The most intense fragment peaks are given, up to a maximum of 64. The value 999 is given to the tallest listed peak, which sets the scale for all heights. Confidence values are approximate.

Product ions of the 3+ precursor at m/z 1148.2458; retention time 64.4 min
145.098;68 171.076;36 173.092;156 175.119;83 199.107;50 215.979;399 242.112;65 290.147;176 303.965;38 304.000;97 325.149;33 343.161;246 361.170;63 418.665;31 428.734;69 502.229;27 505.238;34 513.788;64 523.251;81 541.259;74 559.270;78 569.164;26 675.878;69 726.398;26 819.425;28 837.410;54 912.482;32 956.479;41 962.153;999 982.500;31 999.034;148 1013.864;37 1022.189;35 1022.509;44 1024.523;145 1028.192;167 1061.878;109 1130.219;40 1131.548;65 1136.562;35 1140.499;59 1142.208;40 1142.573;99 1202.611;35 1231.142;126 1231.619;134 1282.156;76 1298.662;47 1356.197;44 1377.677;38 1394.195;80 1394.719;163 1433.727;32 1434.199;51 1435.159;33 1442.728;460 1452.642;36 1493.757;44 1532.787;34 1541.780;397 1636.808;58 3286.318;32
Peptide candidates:
- TASTPTPPQTGGGLEPQANGETPQVAVVVRPDDR - fairly confident, 90%
Modifications: none | Molecular formula: C145H236N44O53 | Backbone bonds with an ion: 15 of 33 | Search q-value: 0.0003 | From protein: Eukaryotic translation initiation factor 4 gamma 1 (EIF4G1, F1MX04) | Observed mass: 3441.716 Da | Stretches of unproven order: T1-A2, S3-T4, P5-T6, P8-T10, G12-E15, P16-N19, G20-E21, P23-V25, A26-V27, V28-R30, P31-D32
Peak labels: 175.119 = y1, 290.147 = y2, 502.229 = y4, 428.734 = y7^2, 513.788 = y9^2, 675.878 = y12^2, 726.398 = y13^2, 819.425 = y15^2, 1024.523 = y19^2, 1202.611 = y23^2, 1231.142 = y24^2, 1394.195 = y27^2, 1442.728 = y28^2, 1541.780 = y30^2, 173.092 = b2, 361.170 = b4, 559.270 = b6, 1433.727 = y28-H2O^2, 1434.199 = y28-NH3^2, 1532.787 = y30-H2O^2, 242.112 = b3-H2O, 343.161 = b4-H2O, 541.259 = b6-H2O, 1377.677 = b15-H2O, 145.098 = a2, 1142.573 = prec-NH3^3, 199.107 = internal TP

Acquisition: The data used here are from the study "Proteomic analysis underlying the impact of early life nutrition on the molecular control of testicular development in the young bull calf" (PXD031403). The sample analysed here came from Bos taurus. Holstein bull calves were fed a high or moderate plane of nutrition for the first 12 weeks of life. Testes parenchyma proteomes were compared to see how early life nutrition affects testicular development. Sample conditions: material: testes parenchyma. Proteins were digested with trypsin. Measured on Q Exactive (HCD).